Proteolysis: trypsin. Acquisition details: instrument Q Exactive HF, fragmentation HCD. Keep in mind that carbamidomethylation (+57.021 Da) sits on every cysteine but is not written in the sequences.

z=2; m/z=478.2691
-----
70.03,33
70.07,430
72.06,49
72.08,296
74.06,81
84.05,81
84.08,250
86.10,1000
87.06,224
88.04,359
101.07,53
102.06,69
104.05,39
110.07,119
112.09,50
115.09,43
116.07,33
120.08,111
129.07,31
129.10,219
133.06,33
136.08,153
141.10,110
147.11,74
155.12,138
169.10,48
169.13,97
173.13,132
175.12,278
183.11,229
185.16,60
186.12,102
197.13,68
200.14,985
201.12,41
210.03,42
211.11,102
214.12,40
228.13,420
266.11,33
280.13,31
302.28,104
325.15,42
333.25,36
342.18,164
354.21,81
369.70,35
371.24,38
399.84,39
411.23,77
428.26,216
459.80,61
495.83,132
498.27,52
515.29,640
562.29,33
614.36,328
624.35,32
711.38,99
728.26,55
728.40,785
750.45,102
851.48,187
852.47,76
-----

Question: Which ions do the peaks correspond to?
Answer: 175.12 -> y1+ +R | 371.24 -> y3+ +PV | 428.26 -> y4+ +G | 515.29 -> y5+ +S | 614.36 -> y6+ +V | 728.40 -> y7+ +N | 228.13 -> b2+ +NL | 342.18 -> b3+ +N | 354.21 -> y3-NH3+ | 411.23 -> y4-NH3+ | 498.27 -> y5-NH3+ | 711.38 -> y7-NH3+ | 211.11 -> b2-NH3+ | 325.15 -> b3-NH3+ | 87.06 -> a1+ | 200.14 -> a2+ | 169.13 -> PV-CO internal | 186.12 -> NV-CO internal | 197.13 -> PV internal | 214.12 -> NV internal | 70.07 -> immonium P | 72.08 -> immonium V | 86.10 -> immonium L/I | 112.09 -> immonium R-NH3

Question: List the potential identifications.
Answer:
1) NLNVSGPVR: 0.99

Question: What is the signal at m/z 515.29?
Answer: The signal at m/z 515.29 is annotated y5+: the last 5 residues (SGPVR), charge 1+.

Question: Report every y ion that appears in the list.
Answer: y1, y3, y4, y5, y6 and y7.

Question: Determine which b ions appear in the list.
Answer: b2 and b3.

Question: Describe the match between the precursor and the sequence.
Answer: Against the calculated m/z of 478.2696, the error is -1.1 ppm.